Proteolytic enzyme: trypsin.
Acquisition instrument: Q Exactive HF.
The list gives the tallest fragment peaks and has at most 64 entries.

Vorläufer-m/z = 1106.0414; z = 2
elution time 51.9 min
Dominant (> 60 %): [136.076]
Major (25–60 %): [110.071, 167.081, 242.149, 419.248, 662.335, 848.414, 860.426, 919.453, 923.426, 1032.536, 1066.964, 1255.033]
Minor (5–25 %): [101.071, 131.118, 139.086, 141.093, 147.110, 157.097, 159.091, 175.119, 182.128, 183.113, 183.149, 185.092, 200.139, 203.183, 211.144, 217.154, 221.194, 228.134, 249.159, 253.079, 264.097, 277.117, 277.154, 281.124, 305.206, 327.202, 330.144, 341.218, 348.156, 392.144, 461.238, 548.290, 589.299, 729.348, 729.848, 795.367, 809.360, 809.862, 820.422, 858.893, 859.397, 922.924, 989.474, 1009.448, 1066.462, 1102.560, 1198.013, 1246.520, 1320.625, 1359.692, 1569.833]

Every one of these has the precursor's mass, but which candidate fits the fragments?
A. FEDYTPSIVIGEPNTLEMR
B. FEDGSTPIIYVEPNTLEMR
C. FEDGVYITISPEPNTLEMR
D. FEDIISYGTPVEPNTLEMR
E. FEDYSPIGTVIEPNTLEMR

Chosen: E (FEDYSPIGTVIEPNTLEMR). Matched b and y ions by option: 6 for A, 6 for B, 6 for C, 6 for D and 9 for E.

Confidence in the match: 99%
Ion assignments: {"136.08": "imm. Y", "175.12": "y1", "277.12": "b2", "330.14": "internal YSP-H2O", "348.16": "internal YSP", "392.14": "b3", "461.24": "internal YSPI", "548.29": "y4", "820.42": "y15-NH3 2+", "860.43": "y7", "989.47": "y8", "1102.56": "y9", "1359.69": "y12", "1569.83": "y14"}